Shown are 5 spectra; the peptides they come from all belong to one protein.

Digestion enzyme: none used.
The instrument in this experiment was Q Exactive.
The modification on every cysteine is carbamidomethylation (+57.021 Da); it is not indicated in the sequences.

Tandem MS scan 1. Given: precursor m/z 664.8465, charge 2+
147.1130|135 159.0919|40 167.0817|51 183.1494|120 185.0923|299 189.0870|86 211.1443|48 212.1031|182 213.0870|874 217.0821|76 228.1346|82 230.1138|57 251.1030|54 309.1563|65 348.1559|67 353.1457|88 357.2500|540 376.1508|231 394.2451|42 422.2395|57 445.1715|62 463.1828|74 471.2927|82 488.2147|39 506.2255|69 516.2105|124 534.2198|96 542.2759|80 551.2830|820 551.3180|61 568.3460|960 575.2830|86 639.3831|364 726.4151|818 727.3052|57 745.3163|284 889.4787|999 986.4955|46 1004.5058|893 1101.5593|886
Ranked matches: {"GGLPDYSAPNPIK": "confident"}
Matched peaks:
147.1130|135(y1) 159.0919|40(?) 167.0817|51(?) 183.1494|120(internal LP-28) 185.0923|299(internal PD-28) 189.0870|86(?) 211.1443|48(internal LP) 212.1031|182(internal PN) 213.0870|874(internal PD) 217.0821|76(?) 228.1346|82(b3) 230.1138|57(?) 251.1030|54(internal YS) 309.1563|65(internal PNP) 348.1559|67(?) 353.1457|88(?) 357.2500|540(y3) 376.1508|231(internal PDY) 394.2451|42(?) 422.2395|57(internal PNPI) 445.1715|62(?) 463.1828|74(internal PDYS) 471.2927|82(y4) 488.2147|39(?) 506.2255|69(?) 516.2105|124(?) 534.2198|96(internal PDYSA) 542.2759|80(y10-18^2) 551.2830|820(y10^2) 551.3180|61(y5-17) 568.3460|960(y5) 575.2830|86(?) 639.3831|364(y6) 726.4151|818(y7) 727.3052|57(?) 745.3163|284(?) 889.4787|999(y8) 986.4955|46(y9-18) 1004.5058|893(y9) 1101.5593|886(y10)

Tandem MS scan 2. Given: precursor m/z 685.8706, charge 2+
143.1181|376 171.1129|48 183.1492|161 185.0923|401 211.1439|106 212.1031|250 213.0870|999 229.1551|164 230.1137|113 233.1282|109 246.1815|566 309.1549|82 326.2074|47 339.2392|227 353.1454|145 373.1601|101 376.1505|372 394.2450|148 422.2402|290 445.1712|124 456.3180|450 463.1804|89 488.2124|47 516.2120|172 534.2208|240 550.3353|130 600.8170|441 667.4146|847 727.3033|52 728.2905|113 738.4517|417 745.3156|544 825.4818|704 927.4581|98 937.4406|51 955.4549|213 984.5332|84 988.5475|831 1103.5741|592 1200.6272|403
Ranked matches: {"GLPDYSAPNPIKV": "confident"}
Matched peaks:
143.1181|376(a2) 171.1129|48(b2) 183.1492|161(internal LP-28) 185.0923|401(internal PD-28) 211.1439|106(internal LP) 212.1031|250(internal PN) 213.0870|999(internal PD) 229.1551|164(y2-17) 230.1137|113(?) 233.1282|109(?) 246.1815|566(y2) 309.1549|82(internal PNP) 326.2074|47(?) 339.2392|227(internal PIK) 353.1454|145(?) 373.1601|101(?) 376.1505|372(internal PDY) 394.2450|148(?) 422.2402|290(internal PNPI) 445.1712|124(?) 456.3180|450(y4) 463.1804|89(internal PDYS) 488.2124|47(?) 516.2120|172(?) 534.2208|240(internal PDYSA) 550.3353|130(internal PNPIK) 600.8170|441(y11^2) 667.4146|847(y6) 727.3033|52(?) 728.2905|113(?) 738.4517|417(y7) 745.3156|544(?) 825.4818|704(y8) 927.4581|98(?) 937.4406|51(?) 955.4549|213(?) 984.5332|84(?) 988.5475|831(y9) 1103.5741|592(y10) 1200.6272|403(y11)

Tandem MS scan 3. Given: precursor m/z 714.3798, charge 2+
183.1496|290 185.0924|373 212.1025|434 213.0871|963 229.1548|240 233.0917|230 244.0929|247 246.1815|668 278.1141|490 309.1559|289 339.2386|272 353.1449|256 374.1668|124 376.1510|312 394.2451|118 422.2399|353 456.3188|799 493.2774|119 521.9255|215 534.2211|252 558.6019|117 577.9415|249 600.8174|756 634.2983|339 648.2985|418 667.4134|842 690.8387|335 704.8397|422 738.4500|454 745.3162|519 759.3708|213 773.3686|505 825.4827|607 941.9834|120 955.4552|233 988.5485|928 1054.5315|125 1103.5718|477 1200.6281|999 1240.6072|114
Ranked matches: {"GGLPDYSAPNPIKV": "confident"}
Matched peaks:
183.1496|290(?) 185.0924|373(internal PD-28) 212.1025|434(internal PN) 213.0871|963(internal PD) 229.1548|240(y2-17) 233.0917|230(?) 244.0929|247(?) 246.1815|668(y2) 278.1141|490(?) 309.1559|289(internal PNP) 339.2386|272(internal PIK) 353.1449|256(?) 374.1668|124(?) 376.1510|312(internal PDY) 394.2451|118(?) 422.2399|353(internal PNPI) 456.3188|799(y4) 493.2774|119(?) 521.9255|215(?) 534.2211|252(internal PDYSA) 558.6019|117(?) 577.9415|249(?) 600.8174|756(y11^2) 634.2983|339(?) 648.2985|418(?) 667.4134|842(y6) 690.8387|335(?) 704.8397|422(?) 738.4500|454(y7) 745.3162|519(?) 759.3708|213(?) 773.3686|505(?) 825.4827|607(y8) 941.9834|120(?) 955.4552|233(?) 988.5485|928(y9) 1054.5315|125(?) 1103.5718|477(y10) 1200.6281|999(y11) 1240.6072|114(?)

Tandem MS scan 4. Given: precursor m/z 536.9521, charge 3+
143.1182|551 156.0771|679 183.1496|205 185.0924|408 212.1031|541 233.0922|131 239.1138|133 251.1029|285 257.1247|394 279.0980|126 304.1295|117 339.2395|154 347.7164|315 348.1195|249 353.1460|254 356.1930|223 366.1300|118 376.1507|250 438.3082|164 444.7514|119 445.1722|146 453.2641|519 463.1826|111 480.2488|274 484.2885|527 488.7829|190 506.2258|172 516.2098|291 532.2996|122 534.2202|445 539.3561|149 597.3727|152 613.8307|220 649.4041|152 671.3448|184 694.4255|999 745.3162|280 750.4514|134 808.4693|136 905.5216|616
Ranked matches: {"GLPDYSAPNPIKVTH": "confident"}
Matched peaks:
143.1182|551(a2) 156.0771|679(y1) 183.1496|205(?) 185.0924|408(?) 212.1031|541(internal PN) 233.0922|131(internal YS-18) 239.1138|133(y2-18) 251.1029|285(internal YS) 257.1247|394(y2) 279.0980|126(internal DY) 304.1295|117(?) 339.2395|154(internal PIK) 347.7164|315(y6^2) 348.1195|249(internal DYS-18) 353.1460|254(?) 356.1930|223(y3) 366.1300|118(internal DYS) 376.1507|250(internal PDY) 438.3082|164(internal PIKV) 444.7514|119(y8-17^2) 445.1722|146(?) 453.2641|519(y8^2) 463.1826|111(internal PDYS) 480.2488|274(y13^3) 484.2885|527(y4) 488.7829|190(y9^2) 506.2258|172(?) 516.2098|291(?) 532.2996|122(y10^2) 534.2202|445(internal PDYSA) 539.3561|149(internal PIKVT) 597.3727|152(y5) 613.8307|220(y11^2) 649.4041|152(internal PNPIKV) 671.3448|184(y12^2) 694.4255|999(y6) 745.3162|280(?) 750.4514|134(?) 808.4693|136(y7) 905.5216|616(y8)

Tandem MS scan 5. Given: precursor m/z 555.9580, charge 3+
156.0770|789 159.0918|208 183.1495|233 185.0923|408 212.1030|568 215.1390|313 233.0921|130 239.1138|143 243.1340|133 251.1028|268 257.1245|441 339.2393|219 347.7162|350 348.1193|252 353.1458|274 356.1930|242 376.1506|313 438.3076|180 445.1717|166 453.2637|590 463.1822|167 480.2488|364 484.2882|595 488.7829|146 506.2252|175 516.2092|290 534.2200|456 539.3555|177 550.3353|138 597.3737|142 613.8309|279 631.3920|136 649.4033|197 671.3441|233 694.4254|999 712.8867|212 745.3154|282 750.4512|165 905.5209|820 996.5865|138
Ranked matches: {"GGLPDYSAPNPIKVTH": "confident"}
Matched peaks:
156.0770|789(y1) 159.0918|208(?) 183.1495|233(?) 185.0923|408(?) 212.1030|568(internal PN) 215.1390|313(?) 233.0921|130(internal YS-18) 239.1138|143(y2-18) 243.1340|133(?) 251.1028|268(internal YS) 257.1245|441(y2) 339.2393|219(internal PIK) 347.7162|350(y6^2) 348.1193|252(?) 353.1458|274(?) 356.1930|242(y3) 376.1506|313(internal PDY) 438.3076|180(internal PIKV) 445.1717|166(?) 453.2637|590(y8^2) 463.1822|167(internal PDYS) 480.2488|364(y13^3) 484.2882|595(y4) 488.7829|146(y9^2) 506.2252|175(?) 516.2092|290(?) 534.2200|456(internal PDYSA) 539.3555|177(internal PIKVT) 550.3353|138(internal PNPIK) 597.3737|142(y5) 613.8309|279(y11^2) 631.3920|136(?) 649.4033|197(internal PNPIKV) 671.3441|233(y12^2) 694.4254|999(y6) 712.8867|212(?) 745.3154|282(?) 750.4512|165(?) 905.5209|820(y8) 996.5865|138(?)

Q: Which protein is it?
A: Extracellular sulfatase Sulf-2 (Sulf2, Q8CFG0, Mus musculus).

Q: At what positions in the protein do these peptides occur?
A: GGLPDYSAPNPIK (591-603), GGLPDYSAPNPIKV (591-604), GGLPDYSAPNPIKVTH (591-606), GLPDYSAPNPIKV (592-604), GLPDYSAPNPIKVTH (592-606).

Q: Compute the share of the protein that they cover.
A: Coverage 2% (16/875 residues).